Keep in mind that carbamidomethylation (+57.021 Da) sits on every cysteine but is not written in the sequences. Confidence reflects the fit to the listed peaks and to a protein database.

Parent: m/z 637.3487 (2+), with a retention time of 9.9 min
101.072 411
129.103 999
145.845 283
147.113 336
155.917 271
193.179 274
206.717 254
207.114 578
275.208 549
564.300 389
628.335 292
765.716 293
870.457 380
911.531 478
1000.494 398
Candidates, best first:
- SFQHKEIEKK	90%
Modifications: none
Elemental formula: C57H92N16O17
Calculated monoisotopic mass: 1272.6826 Da
Mass error: +0.2 ppm
Matched intensity: 60%
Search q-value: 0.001
Protein match: Leucine--tRNA ligase (leuS, A0ABM5M0D6)
Protein positions: 2-11
Precursor neutral mass: 1272.683 Da
Order taken from the database: S1-Q3, H4-E8
Annotated peaks:
101.072  immonium Q
129.103  y1-H2O
147.113  y1
207.114  a2
275.208  y2
564.300  b9++
911.531  y7

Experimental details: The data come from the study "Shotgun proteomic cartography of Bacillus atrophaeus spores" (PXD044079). The sample comes from Bacillus atrophaeus ATCC 9372. The peptides result from digestion with trypsin. For these measurements the instrument was Q Exactive HF.